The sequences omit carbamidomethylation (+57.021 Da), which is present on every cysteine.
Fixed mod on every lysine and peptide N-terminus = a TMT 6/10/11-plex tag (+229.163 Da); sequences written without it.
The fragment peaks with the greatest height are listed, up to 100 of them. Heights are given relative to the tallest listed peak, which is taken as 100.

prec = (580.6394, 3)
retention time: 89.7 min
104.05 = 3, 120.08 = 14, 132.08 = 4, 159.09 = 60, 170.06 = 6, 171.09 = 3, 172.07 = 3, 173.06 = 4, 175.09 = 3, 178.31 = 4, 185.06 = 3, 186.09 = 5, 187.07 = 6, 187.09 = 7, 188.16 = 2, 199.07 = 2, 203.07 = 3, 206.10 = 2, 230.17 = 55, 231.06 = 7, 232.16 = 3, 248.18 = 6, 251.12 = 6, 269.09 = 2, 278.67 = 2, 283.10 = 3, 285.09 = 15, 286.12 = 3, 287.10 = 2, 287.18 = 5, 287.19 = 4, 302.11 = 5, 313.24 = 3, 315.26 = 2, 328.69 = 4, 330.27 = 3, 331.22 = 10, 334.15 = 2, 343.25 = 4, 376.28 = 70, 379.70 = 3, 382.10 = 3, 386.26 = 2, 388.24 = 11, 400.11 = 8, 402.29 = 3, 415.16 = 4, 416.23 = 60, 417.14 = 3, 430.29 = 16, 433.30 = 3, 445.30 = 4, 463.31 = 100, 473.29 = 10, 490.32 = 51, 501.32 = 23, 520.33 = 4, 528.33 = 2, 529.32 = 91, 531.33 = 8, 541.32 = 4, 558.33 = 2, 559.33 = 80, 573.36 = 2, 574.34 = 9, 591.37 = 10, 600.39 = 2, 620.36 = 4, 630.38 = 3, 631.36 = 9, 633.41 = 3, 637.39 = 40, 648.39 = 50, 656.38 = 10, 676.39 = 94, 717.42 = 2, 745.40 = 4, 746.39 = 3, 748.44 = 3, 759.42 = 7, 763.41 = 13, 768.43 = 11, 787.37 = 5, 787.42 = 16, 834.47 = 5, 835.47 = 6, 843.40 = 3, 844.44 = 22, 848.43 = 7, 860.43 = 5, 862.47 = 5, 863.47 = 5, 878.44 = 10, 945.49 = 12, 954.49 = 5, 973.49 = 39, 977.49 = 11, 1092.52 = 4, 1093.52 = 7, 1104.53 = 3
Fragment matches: 376.28 y1 +K | 463.31 y2 +S | 232.16 y2(2+) | 591.37 y3 +Q | 648.39 y4 +G | 763.41 y5 +D | 878.44 y6 +D | 287.19 b1 +G | 416.23 b2 +E | 529.32 b3 +L | 676.39 b4 +F | 862.47 b5 +W | 977.49 b6 +D | 1092.52 b7 +D | 445.30 y2-18 | 573.36 y3-18 | 574.34 y3-17 | 287.18 y3-18(2+) | 630.38 y4-18 | 631.36 y4-17 | 745.40 y5-18 | 746.39 y5-17 | 860.43 y6-18 | 388.24 a2 | 501.32 a3 | 834.47 a5 | 173.06 internal DG | 186.09 internal GQ | 203.07 internal DD-28 | 231.06 internal DD | 302.11 internal WD | 334.15 internal FW | 417.14 internal WDD | 120.08 imm(F) | 159.09 imm(W) | 230.17 tag ion
Peptide: GELFWDDGQSK (0.99)
Modified residues: only the fixed ones; Calculated monoisotopic mass: 1738.8932 Da; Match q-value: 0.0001; From protein: Sucrase-isomaltase, intestinal (Mgam, A0A571BF69); Protein's organism: Mus musculus; Neutral mass: 1738.896 Da

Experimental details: The material is from Mus musculus. Conditions of this sample: material: jejunal tissue. Proteins were proteolysed with trypsin. Recorded with HCD fragmentation (instrument: Orbitrap Fusion Lumos).